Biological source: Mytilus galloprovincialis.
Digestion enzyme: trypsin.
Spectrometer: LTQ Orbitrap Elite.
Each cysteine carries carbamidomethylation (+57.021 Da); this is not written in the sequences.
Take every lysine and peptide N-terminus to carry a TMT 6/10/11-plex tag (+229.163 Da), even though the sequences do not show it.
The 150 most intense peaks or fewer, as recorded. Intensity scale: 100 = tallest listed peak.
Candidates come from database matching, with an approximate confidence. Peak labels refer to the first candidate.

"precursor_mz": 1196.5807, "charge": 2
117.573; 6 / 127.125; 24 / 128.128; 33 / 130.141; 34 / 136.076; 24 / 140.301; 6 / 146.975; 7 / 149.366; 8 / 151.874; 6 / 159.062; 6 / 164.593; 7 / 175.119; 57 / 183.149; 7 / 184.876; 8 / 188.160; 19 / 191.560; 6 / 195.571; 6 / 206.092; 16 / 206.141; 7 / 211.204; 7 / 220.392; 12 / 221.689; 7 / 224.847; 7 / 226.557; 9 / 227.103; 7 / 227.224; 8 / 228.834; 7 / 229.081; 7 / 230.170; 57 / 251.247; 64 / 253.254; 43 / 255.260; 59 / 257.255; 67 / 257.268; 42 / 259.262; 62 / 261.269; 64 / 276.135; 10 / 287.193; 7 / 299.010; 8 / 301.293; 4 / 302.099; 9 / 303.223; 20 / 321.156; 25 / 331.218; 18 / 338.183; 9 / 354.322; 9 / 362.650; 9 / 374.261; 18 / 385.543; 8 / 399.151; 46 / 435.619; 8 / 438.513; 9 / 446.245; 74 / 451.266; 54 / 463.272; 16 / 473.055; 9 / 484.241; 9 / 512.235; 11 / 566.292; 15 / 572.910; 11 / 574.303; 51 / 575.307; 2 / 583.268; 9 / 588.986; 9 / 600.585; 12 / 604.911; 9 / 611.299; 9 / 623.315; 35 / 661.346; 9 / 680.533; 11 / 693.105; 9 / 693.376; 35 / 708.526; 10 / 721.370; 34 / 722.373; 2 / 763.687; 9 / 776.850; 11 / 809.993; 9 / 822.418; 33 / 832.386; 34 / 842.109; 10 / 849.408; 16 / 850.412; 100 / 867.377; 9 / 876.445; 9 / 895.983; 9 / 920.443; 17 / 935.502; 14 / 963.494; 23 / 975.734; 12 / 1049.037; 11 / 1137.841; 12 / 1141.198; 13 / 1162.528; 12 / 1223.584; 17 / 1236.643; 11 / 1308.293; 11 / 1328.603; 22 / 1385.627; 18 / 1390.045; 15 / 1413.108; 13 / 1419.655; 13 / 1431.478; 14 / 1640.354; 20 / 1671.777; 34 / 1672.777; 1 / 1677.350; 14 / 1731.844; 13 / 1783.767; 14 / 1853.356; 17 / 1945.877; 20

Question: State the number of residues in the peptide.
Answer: It has 19 residues.

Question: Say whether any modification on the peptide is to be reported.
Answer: None to report.

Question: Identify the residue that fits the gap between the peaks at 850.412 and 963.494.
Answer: The gap comes to 113.082. The residue that fits is leucine or isoleucine (L/I), residue mass 113.084.

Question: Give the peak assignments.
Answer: 175.119 (y1) | 338.183 (y2) | 451.266 (y3) | 566.292 (y4) | 623.315 (y5) | 849.408 (y7) | 920.443 (y8) | 1328.603 (y12) | 1671.777 (y15) | 331.218 (b1) | 446.245 (b2) | 574.303 (b3) | 721.370 (b4) | 850.412 (b5) | 963.494 (b6) | 321.156 (y2-NH3) | 832.386 (y7-NH3) | 303.223 (a1) | 693.376 (a4) | 822.418 (a5) | 935.502 (a6) | 302.099 (int(EGD)) | 399.151 (int(PEGD)) | 512.235 (int(PEGDI)) | 136.076 (immonium Y) | 230.170 (intact tag) | 127.125 (reporter) | 128.128 (reporter) | 130.141 (reporter) | 575.307 (b3 13C) | 722.373 (b4 13C) | 1672.777 (y15 13C)

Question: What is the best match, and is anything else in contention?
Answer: TDQFEITGSTYAPEGDIYR
Estimated probability: 99%
Competing matches: nothing close

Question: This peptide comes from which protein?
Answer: Calcium-transporting ATPase (MGAL_10B034809, A0A8B6G4E0), residues 379 to 397.

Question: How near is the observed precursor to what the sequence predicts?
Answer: Taking 1196.5789 as the calculated m/z, the error equals +1.5 ppm.